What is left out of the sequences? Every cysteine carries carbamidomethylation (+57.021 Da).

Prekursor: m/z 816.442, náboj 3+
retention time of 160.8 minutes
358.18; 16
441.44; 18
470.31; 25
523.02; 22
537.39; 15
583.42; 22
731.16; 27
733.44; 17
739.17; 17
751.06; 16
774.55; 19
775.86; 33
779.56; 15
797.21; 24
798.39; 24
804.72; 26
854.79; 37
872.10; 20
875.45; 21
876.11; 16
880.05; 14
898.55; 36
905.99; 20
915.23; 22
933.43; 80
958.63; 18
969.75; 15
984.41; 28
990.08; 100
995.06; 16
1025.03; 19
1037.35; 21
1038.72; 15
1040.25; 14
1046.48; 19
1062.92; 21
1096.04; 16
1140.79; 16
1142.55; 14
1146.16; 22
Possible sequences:
1. [Carbamyl]-DVVLLDVTPLSLGIETMGGVFTK: unlikely
Marked peaks: 470.31: b4, 583.42: b5, 731.16: b14-18^2+, 775.86: y15^2+, 779.56: b7-18, 804.72: b15^2+, 854.79: b16^2+, 875.45: y17^2+, 898.55: b8, 933.43: y18^2+, 1046.48: y20^2+, 1096.04: y21^2+

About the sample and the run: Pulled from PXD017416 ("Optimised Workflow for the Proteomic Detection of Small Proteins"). The material is from Bacillus subtilis subsp. subtilis str. 168. Recorded for this sample: strain: 168 trp+; material: cells; extract: Lys-C digest; method: LTQ Orbitrap Elite, CID. The technique used to fragment the peptides was CID. Low-resolution MS/MS; allow 0.5 m/z on fragment masses.